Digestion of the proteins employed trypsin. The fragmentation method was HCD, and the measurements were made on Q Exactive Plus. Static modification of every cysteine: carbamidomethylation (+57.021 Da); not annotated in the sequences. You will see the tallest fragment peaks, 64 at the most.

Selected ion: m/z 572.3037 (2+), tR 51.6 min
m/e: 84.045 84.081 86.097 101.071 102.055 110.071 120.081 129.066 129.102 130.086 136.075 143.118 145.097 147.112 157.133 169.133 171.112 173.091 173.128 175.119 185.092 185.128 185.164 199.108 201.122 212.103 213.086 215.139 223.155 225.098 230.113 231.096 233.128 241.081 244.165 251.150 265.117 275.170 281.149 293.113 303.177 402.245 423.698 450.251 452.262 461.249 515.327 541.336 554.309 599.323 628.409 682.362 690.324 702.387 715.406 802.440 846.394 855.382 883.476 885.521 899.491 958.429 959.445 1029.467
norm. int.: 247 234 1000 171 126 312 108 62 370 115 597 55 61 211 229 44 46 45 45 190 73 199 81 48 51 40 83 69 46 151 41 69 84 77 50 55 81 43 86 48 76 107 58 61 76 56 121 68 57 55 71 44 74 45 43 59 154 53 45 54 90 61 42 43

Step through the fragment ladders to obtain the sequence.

The precursor has m/z 572.3037 and charge 2+, which gives a neutral mass of 1142.593 Da.

We read the y series from the C-terminus, starting from water plus a proton (19.018):
y1 175.119: +156.101 = R
y2 303.177: +128.058 = Q
y3 402.245: +99.068 = V
y4 515.327: +113.082 = L/I
y5 628.409: +113.082 = L/I
y7 885.521: +257.112 = a gap that could be A + W, or E + Q
Gap from the last y ion to MH+: 258.08 = tentatively E + E

These singly charged ions give only part of the sequence: [258.08][257.112]LLVQR. L is written for L/I.

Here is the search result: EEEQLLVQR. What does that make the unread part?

- EE: calculated 258.085, observed 258.08
- EQ: calculated 257.101, observed 257.112
Total: 1142.593 Da calculated, 1142.593 Da from the precursor.

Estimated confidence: almost certain
Annotated peaks: {"y1": 175.119, "y2": 303.177, "y3": 402.245, "y4": 515.327, "y5": 628.409, "y7": 885.521, "b2-H2O": 241.081, "a1": 102.055, "a2": 231.096, "Imm-E-H2O": 84.045, "Imm-L/I": 86.097, "Imm-Q": 101.071}